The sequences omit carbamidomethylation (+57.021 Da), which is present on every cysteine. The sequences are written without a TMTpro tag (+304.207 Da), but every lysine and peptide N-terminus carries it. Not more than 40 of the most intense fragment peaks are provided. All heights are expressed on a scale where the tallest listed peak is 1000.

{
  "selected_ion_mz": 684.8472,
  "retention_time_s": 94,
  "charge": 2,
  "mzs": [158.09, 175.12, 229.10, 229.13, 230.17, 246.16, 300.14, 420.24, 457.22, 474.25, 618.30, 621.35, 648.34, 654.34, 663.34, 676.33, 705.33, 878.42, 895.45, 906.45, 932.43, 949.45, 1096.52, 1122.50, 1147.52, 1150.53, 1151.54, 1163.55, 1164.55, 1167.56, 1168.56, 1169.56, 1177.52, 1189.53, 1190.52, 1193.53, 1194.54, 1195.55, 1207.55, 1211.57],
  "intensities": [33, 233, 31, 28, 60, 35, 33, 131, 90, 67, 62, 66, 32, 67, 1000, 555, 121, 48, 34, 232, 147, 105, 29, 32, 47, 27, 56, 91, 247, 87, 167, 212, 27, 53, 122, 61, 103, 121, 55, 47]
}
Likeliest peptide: DSR[Deamidated]SGSPMAR
Assignment confidence: 75%
Peak labels: 676.33 p-NH3^2+; 175.12 y1; 932.43 y9-NH3; 420.24 b1; 705.33 y7; 949.45 y9; 457.22 y4-NH3; 474.25 y4; 618.30 y6; 878.42 b6-NH3; 246.16 y2; 895.45 b6; 158.09 y1-NH3; 300.14 int(PMA); 229.13 y2-NH3

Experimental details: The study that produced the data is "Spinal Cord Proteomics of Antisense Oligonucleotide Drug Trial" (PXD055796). The sample was sourced from Homo sapiens. Experimental condition: run type: fraction series; material: spinal cord tissue; extract: high-pH reversed-phase peptide fraction; fraction: 56. Digestion was done with trypsin. Fragmentation by HCD; spectra measured on Orbitrap Astral.